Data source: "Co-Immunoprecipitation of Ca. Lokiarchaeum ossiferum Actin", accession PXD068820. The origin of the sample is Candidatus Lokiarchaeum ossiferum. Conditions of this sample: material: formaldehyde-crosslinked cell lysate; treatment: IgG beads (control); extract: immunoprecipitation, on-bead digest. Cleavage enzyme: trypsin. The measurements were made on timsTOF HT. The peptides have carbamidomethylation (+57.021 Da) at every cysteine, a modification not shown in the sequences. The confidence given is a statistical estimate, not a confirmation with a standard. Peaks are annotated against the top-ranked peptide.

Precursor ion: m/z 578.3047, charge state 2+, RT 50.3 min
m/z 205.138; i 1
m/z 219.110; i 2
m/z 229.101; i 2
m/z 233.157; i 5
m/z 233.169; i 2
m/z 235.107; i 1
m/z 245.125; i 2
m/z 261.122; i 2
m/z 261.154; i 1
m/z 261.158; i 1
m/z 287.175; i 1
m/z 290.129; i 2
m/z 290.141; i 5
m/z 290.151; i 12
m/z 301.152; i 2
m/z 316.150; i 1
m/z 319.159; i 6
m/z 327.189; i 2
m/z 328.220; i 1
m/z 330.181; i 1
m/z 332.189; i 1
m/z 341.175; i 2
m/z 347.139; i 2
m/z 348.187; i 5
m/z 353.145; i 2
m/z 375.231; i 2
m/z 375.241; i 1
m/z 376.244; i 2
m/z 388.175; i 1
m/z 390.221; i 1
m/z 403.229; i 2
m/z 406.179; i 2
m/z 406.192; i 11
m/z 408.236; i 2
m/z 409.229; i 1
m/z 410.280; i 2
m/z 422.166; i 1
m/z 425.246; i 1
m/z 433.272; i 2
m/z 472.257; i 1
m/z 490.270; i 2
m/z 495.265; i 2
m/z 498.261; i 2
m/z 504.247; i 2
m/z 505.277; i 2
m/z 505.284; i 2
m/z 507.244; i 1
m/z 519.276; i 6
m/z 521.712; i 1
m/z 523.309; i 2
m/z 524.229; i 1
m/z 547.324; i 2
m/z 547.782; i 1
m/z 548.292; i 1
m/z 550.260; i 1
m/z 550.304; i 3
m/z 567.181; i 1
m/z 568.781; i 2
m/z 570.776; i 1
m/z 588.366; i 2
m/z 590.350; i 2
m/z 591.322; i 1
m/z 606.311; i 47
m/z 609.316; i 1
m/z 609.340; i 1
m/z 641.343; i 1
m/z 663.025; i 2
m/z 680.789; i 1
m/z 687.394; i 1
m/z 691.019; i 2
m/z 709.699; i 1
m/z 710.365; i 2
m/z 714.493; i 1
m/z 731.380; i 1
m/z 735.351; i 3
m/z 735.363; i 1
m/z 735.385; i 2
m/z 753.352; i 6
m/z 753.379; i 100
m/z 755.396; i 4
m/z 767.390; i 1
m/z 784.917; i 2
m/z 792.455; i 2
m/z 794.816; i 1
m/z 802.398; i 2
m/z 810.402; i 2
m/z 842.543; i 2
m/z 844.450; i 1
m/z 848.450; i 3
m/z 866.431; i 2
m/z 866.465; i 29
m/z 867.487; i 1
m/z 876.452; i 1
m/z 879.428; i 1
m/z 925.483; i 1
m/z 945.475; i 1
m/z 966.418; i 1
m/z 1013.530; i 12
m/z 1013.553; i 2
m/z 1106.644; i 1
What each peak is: 753.379 y7+ | 606.311 y6+ | 866.465 y8+ | 290.151 b3+ | 1013.530 y9+ | 406.192 y4+ | 519.276 y5+ | 319.159 y3+ | 550.304 b5+ | 848.450 y8-H2O+ | 403.229 b4+ | 495.265 int FIFS | 498.261 y9-H2O++ | 301.152 y3-H2O+ | 261.158 int FI | 735.363 y7-H2O+ | 375.241 a4+ | 316.150 int ISD | 235.107 int FS
Peptide call: AAFIFSISDGK
Reliability: firm, 99%
PTMs: none; Elemental formula: C54H82N12O16; Precursor error: -2.0 ppm; Matched intensity: 63%; Backbone bonds with an ion: 7 of 10; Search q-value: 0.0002; From protein: Methionine aminopeptidase 1, mitochondrial (NEF87_004617, A0ABY6HXT1); Position in protein: 88-98; Observed mass: 1154.595 Da; Stretches of unproven order: D9-K11